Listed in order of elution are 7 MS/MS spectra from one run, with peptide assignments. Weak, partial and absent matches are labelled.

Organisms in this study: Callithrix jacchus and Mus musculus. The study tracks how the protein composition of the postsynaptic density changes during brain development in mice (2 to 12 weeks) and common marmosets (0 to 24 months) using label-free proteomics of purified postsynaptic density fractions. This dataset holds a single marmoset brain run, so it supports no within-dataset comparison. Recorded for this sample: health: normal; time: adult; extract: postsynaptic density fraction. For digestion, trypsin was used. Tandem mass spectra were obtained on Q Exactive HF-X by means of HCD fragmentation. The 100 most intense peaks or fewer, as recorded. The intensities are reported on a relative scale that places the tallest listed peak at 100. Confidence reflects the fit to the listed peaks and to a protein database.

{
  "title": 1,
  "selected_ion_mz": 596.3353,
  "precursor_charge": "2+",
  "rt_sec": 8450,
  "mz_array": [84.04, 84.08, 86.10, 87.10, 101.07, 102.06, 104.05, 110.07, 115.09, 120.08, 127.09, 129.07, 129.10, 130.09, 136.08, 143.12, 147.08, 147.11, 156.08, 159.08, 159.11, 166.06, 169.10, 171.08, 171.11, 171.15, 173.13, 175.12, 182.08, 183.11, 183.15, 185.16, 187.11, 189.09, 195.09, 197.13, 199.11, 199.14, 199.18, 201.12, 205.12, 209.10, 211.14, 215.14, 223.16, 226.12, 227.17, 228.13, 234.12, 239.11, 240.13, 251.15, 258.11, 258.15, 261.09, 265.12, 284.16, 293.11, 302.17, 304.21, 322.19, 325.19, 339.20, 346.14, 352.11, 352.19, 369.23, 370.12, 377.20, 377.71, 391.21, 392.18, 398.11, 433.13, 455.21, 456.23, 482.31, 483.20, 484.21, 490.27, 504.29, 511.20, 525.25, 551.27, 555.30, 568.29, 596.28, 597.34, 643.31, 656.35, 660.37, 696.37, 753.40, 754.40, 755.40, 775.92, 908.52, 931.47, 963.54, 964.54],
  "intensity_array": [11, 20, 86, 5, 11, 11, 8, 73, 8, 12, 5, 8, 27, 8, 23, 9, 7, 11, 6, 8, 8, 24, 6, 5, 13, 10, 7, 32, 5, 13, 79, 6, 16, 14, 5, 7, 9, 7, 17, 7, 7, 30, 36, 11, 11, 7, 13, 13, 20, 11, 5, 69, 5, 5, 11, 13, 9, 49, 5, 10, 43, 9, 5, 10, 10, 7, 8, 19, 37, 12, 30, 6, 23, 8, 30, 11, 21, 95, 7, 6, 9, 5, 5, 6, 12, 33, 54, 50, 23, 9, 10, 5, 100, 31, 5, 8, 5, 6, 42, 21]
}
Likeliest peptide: GAVPLPTVSGHR with an M+1 precursor
Reliability: confident, 99%
Chemical formula: C52H87N17O15; Calculated monoisotopic mass: 1189.6568 Da; From protein: Microtubule associated protein 1A (MAP1A, F7HYN0)
Assigned peaks: [(753.40, "y7"), (86.10, "Imm-L/I"), (110.07, "Imm-H"), (963.54, "y9"), (377.20, "y7 2+"), (175.12, "y1"), (754.40, "y7 M+1"), (964.54, "y9 M+1"), (228.13, "b3"), (555.30, "y5"), (377.71, "y7 2+ M+1"), (101.07, "a2"), (456.23, "y4"), (656.35, "y6"), (325.19, "b4"), (129.07, "b2"), (87.10, "Imm-L/I M+1")]

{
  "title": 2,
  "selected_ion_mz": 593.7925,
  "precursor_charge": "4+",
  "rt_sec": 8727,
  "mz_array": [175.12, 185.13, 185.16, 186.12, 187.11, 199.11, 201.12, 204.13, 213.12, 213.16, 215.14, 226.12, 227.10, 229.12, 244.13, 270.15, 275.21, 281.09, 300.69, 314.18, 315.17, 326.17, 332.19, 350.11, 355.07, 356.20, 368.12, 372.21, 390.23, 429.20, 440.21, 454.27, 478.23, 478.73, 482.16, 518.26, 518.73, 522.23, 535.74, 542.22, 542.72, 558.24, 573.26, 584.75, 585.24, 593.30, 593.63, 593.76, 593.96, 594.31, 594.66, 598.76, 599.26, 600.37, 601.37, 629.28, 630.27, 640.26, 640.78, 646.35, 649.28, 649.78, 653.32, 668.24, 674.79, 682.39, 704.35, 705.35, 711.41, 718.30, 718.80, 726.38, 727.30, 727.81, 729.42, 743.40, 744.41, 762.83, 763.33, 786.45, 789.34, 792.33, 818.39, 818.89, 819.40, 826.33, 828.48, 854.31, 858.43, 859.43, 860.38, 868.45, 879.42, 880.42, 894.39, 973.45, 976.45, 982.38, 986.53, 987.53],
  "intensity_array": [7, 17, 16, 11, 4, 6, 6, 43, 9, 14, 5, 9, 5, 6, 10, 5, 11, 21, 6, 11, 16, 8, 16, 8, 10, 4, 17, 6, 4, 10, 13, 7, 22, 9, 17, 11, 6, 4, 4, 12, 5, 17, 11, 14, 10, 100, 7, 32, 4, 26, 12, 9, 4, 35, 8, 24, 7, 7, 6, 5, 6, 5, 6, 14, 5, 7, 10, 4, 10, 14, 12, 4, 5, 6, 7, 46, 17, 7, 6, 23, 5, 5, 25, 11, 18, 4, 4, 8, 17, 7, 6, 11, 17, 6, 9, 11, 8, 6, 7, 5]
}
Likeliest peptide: M(+15.99)EFHHQQELTSSAVEPLDKK with an M+2 precursor
Reliability: confident, 98%
Chemical formula: C102H160N28O35S; Calculated monoisotopic mass: 2369.1322 Da; From protein: Microtubule-associated protein (MAP2, A0A2R8P7U8)
Assigned peaks: [(600.37, "y5"), (542.22, "b8 2+"), (275.21, "y2"), (711.41, "y6-H2O"), (598.76, "b9 2+"), (601.37, "y5 M+1"), (729.42, "y6"), (762.83, "b13-H2O 2+"), (300.69, "y5 2+"), (763.33, "b13-H2O 2+ M+1"), (727.81, "b12-NH3 2+"), (640.78, "b10-NH3 2+"), (649.28, "b10 2+"), (727.30, "b12-H2O 2+"), (649.78, "b10 2+ M+1"), (542.72, "b8 2+ M+1"), (390.23, "y3"), (187.11, "y3-NH3 2+"), (356.20, "y6-H2O 2+"), (826.33, "b6"), (828.48, "y7"), (599.26, "b9 2+ M+1")]

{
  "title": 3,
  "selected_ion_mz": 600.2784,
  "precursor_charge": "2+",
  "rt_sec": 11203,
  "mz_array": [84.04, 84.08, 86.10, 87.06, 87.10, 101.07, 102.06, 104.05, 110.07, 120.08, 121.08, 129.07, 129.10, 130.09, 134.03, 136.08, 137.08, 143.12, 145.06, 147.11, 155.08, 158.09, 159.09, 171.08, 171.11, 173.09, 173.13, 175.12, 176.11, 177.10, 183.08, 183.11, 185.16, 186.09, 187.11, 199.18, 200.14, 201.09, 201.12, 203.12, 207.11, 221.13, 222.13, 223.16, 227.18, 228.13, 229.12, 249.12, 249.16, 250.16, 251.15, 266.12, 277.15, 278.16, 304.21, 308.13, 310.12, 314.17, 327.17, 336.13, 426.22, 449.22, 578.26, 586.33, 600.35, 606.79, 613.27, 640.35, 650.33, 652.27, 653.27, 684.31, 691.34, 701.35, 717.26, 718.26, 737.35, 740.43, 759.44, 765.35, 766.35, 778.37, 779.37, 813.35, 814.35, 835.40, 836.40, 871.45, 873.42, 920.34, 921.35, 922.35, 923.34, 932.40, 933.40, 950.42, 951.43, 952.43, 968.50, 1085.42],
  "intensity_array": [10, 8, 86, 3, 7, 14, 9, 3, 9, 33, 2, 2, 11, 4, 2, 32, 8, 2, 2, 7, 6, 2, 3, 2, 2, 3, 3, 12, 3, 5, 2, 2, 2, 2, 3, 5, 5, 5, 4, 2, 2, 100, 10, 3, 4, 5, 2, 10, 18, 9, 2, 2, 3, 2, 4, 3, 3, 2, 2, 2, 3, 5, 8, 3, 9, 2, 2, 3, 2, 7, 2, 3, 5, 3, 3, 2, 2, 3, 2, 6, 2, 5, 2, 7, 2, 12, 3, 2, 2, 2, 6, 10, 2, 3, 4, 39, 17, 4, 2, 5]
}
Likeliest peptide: TFN(+0.98)GSIELC(+58.01)R with an M+1 precursor
Reliability: fairly confident, 90%
Chemical formula: C50H79N13O19S; Calculated monoisotopic mass: 1197.5336 Da
Assigned peaks: [(221.13, "a2"), (86.10, "Imm-L/I"), (950.42, "y8"), (120.08, "Imm-F"), (951.43, "y8 M+1"), (175.12, "y1"), (835.40, "y7"), (84.04, "Imm-E-H2O"), (222.13, "a2 M+1"), (249.12, "b2"), (102.06, "Imm-E"), (578.26, "y4"), (87.10, "Imm-L/I M+1"), (449.22, "y3"), (691.34, "y5"), (778.37, "y6"), (201.12, "int. SI"), (952.43, "y8 M+2"), (933.40, "y8-NH3"), (836.40, "y7 M+1"), (173.13, "int. SI-CO"), (932.40, "y8-H2O"), (183.11, "int. SI-H2O"), (121.08, "Imm-F M+1"), (336.13, "y2"), (158.09, "y1-NH3"), (145.06, "int. GS")]

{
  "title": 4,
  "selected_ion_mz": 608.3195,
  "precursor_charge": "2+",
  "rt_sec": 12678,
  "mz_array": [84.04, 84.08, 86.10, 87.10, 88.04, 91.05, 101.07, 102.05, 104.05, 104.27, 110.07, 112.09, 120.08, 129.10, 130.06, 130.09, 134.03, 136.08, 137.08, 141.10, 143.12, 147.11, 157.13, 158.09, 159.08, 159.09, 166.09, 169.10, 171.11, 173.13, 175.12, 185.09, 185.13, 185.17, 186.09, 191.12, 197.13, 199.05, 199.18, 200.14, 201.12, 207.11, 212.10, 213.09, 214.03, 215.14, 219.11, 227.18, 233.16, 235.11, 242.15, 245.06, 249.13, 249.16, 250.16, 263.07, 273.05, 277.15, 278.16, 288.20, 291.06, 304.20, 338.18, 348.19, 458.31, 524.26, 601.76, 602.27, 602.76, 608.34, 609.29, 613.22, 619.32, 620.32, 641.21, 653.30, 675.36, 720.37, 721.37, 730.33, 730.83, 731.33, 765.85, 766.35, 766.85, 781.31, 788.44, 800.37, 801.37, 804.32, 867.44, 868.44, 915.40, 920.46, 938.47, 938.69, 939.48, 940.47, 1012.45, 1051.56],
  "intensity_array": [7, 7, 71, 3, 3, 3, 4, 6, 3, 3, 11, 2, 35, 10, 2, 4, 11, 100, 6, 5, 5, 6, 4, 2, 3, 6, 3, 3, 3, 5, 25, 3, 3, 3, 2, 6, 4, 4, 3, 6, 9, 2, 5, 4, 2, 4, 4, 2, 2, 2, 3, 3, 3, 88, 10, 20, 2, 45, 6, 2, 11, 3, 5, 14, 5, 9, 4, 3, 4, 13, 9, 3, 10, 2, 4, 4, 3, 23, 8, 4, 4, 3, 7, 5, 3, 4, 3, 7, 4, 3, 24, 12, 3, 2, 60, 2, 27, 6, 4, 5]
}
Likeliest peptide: YLAFTC(+58.01)GLIR with an M+1 precursor
Reliability: confident, 99%
Chemical formula: C56H87N13O15S; Calculated monoisotopic mass: 1213.6165 Da
Assigned peaks: [(136.08, "Imm-Y"), (249.16, "a2"), (86.10, "Imm-L/I"), (938.47, "y8"), (277.15, "b2"), (120.08, "Imm-F"), (939.48, "y8 M+1"), (175.12, "y1"), (867.44, "y7"), (720.37, "y6"), (263.07, "int. TC(+58.01)"), (348.19, "b3"), (868.44, "y7 M+1"), (250.16, "a2 M+1"), (619.32, "y5"), (721.37, "y6 M+1"), (191.12, "int. AF-CO"), (278.16, "b2 M+1"), (940.47, "y8 M+2"), (137.08, "Imm-Y M+1"), (458.31, "y4"), (1051.56, "y9"), (143.12, "int. GL-CO"), (219.11, "int. AF"), (157.13, "int. LA-CO"), (87.10, "Imm-L/I M+1"), (171.11, "int. GL"), (185.13, "int. LA"), (245.06, "int. TC(+58.01)-H2O"), (199.18, "int. LI-CO"), (158.09, "y1-NH3"), (227.18, "int. LI"), (620.32, "y5 M+1"), (288.20, "y2"), (112.09, "Imm-R-NH3"), (920.46, "y8-H2O")]

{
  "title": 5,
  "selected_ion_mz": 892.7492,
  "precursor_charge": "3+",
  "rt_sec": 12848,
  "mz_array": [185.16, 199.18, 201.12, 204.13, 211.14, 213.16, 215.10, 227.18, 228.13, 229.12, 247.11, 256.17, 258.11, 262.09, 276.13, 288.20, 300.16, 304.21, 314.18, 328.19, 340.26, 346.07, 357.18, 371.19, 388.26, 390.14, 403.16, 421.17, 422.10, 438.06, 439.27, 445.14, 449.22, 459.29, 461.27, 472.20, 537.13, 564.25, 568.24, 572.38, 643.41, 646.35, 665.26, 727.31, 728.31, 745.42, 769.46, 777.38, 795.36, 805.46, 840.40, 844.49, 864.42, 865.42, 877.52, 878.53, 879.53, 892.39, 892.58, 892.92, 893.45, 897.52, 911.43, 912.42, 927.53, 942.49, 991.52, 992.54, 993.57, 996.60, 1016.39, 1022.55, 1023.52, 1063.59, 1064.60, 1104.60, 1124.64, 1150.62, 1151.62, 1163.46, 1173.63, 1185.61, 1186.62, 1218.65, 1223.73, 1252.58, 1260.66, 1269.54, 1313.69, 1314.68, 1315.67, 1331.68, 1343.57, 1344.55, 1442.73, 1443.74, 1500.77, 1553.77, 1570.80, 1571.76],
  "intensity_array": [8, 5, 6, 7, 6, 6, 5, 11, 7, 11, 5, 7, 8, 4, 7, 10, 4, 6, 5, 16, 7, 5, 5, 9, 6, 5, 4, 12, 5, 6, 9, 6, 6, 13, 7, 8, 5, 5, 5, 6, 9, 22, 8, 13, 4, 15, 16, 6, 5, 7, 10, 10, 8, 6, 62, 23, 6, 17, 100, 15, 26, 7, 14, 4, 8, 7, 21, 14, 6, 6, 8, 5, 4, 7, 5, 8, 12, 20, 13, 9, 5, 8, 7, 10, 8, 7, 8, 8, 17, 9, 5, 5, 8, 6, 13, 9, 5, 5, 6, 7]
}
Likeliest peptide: AALDC(+58.01)C(+58.01)VVDVQEYSADPHAIAGALK with an M+1 precursor
Reliability: confident, 99%
Chemical formula: C114H179N29O41S2; Calculated monoisotopic mass: 2674.2255 Da
Assigned peaks: [(877.52, "y9"), (878.53, "y9 M+1"), (1150.62, "y12"), (1313.69, "y13"), (992.54, "y10"), (459.29, "y5"), (1442.73, "y14"), (1151.62, "y12 M+1"), (421.17, "int. QEY"), (371.19, "b4"), (439.27, "y9 2+"), (643.41, "y7"), (1314.68, "y13 M+1"), (472.20, "int. DVQE"), (1063.59, "y11"), (942.49, "y18 2+"), (256.17, "b3"), (777.38, "y15-NH3 2+"), (879.53, "y9 M+2"), (438.06, "int. DC(+58.01)C(+58.01)"), (1344.55, "b12-H2O"), (572.38, "y6"), (1570.80, "y15"), (388.26, "y4"), (422.10, "int. C(+58.01)C(+58.01)V"), (1553.77, "y15-NH3"), (1064.60, "y11 M+1"), (537.13, "int. DC(+58.01)C(+58.01)V"), (357.18, "int. VQE"), (300.16, "int. ALD"), (403.16, "int. QEY-H2O")]

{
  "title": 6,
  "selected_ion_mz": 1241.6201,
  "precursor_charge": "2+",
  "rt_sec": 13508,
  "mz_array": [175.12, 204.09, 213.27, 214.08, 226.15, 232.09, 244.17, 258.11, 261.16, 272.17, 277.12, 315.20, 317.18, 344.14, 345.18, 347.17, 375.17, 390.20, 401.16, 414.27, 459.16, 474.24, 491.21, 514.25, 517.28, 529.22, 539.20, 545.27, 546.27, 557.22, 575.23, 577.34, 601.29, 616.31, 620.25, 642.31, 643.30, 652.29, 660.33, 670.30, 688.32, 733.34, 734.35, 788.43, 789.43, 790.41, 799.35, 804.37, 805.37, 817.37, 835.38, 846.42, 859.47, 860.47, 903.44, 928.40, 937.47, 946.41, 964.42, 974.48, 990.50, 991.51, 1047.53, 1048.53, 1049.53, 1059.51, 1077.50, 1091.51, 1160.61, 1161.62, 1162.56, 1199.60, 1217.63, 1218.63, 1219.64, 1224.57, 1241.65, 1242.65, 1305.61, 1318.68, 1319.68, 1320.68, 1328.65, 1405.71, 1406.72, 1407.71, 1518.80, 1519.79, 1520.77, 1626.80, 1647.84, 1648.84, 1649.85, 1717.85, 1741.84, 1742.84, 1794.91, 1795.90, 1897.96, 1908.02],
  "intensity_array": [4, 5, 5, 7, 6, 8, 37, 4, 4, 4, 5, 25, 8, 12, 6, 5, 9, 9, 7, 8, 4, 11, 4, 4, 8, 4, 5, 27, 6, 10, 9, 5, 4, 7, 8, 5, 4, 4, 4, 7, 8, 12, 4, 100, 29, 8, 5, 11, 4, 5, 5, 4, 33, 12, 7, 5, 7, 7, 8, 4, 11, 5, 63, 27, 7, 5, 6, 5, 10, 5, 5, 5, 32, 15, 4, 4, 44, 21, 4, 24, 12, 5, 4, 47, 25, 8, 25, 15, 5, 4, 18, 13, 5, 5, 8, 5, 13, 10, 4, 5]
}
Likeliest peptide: AADLDVGVN(+0.98)GQIEYVFGAATESVR
Reliability: leaning, 75%
Assigned peaks: [(1047.53, "y20-H2O 2+"), (990.50, "y19-NH3 2+"), (1741.84, "y16"), (790.41, "y8"), (937.47, "y9"), (1742.84, "y16 M+1"), (642.31, "b7"), (1199.60, "y11"), (175.12, "y1"), (1897.96, "y18"), (1328.65, "y12"), (1626.80, "y15"), (258.11, "b3")]

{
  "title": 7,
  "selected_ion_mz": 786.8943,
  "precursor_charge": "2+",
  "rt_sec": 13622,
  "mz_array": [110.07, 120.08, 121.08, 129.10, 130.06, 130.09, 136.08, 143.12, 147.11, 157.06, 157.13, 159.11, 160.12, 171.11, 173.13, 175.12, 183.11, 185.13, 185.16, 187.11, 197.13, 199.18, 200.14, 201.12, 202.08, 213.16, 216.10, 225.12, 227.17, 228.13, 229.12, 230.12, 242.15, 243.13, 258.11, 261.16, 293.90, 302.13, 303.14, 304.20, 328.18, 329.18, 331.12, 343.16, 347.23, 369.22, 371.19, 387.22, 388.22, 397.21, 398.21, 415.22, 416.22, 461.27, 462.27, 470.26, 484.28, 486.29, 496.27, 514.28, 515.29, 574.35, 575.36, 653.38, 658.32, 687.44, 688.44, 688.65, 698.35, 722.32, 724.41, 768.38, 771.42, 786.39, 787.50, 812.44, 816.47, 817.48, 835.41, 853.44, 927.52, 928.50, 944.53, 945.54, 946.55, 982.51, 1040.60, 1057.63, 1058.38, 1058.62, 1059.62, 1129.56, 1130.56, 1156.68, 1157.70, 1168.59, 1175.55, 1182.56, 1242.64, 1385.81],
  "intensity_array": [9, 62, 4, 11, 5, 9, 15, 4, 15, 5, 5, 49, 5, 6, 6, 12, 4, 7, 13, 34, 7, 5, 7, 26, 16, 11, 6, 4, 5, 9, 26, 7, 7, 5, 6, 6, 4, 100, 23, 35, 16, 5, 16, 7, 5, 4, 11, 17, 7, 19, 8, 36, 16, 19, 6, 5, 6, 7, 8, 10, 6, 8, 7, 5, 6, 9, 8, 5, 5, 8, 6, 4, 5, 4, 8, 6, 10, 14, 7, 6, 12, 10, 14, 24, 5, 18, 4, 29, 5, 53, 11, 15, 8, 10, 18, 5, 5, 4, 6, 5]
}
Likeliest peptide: SNELFEEAFAIFR
Reliability: leaning, 80%
Assigned peaks: [(120.08, "Imm-F"), (982.51, "y8"), (202.08, "b2"), (331.12, "b3"), (1129.56, "y9"), (175.12, "y1"), (1130.56, "y9 M+1"), (724.41, "y6"), (1242.64, "y10"), (853.44, "y7"), (653.38, "y5"), (121.08, "Imm-F M+1")]